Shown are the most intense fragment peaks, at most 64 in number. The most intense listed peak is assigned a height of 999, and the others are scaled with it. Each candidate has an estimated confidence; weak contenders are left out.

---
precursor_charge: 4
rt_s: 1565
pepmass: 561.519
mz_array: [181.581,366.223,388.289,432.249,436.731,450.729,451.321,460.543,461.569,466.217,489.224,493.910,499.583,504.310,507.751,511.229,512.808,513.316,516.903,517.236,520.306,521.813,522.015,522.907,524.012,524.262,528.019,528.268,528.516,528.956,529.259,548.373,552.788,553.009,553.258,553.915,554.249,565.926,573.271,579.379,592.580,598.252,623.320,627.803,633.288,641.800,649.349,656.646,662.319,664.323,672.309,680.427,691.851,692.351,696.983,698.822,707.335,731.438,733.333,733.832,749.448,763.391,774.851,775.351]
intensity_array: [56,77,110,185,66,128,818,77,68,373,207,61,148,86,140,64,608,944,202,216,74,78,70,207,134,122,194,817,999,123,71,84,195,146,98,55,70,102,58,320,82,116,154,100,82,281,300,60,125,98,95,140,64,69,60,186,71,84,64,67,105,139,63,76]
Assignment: (+304.21)-TNENHNMHNS(+79.97)TQK(+304.21) (confidence 98%)
PTMs: a TMTpro tag on the N-terminus, phosphorylation on S10 and a TMTpro tag on K13 | Elemental formula: C76[13C]14H146N25[15N]4O33PS | Calculated monoisotopic mass: 2242.0447 Da | Bonds covered: 11 of 12 | Protein: Exonuclease 1 (PF3D7_0725000, Q8IBK1) | Position in protein: 1073-1085 | Observed mass: 2242.047 Da | Order taken from the database: T1-N2
Assignments: 451.321 -> y1, 579.379 -> y2, 680.427 -> y3, 672.309 -> y8^2+, 520.306 -> b2, 649.349 -> b3, 763.391 -> b4, 450.729 -> b5^2+, 507.751 -> b6^2+, 573.271 -> b7^2+, 641.800 -> b8^2+, 698.822 -> b9^2+, 466.217 -> b9^3+, 598.252 -> b12^3+, 749.448 -> y4-H3PO4, 432.249 -> y5-H3PO4^2+, 623.320 -> y8-H3PO4^2+, 691.851 -> y9-H3PO4^2+, 633.288 -> b8-NH3^2+, 733.333 -> b10-H3PO4^2+, 692.351 -> y9-H3PO4^2+ 13C, 733.832 -> b10-H3PO4^2+ 13C

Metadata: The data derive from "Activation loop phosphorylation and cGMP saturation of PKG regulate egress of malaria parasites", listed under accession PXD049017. Sampled organism(s): Plasmodium falciparum 3D7. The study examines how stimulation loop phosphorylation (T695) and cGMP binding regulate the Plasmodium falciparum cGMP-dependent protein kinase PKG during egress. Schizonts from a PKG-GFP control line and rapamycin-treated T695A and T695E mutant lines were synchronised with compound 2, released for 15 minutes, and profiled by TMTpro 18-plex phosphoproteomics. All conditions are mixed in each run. The sample: strain: 3D7; material: schizonts; treatment: compound 2 for 2 h then washout for 15 min; extract: phosphopeptides (SMOAC TiO2 and Fe-NTA), high pH reversed-phase fraction; tmt mix: PKG-GFP control, pkg T695A and pkg T695E lines (rapamycin treated), 3 biological x 2 technical replicates; fraction: 4. Digested with trypsin. Measured on Orbitrap Eclipse (CID).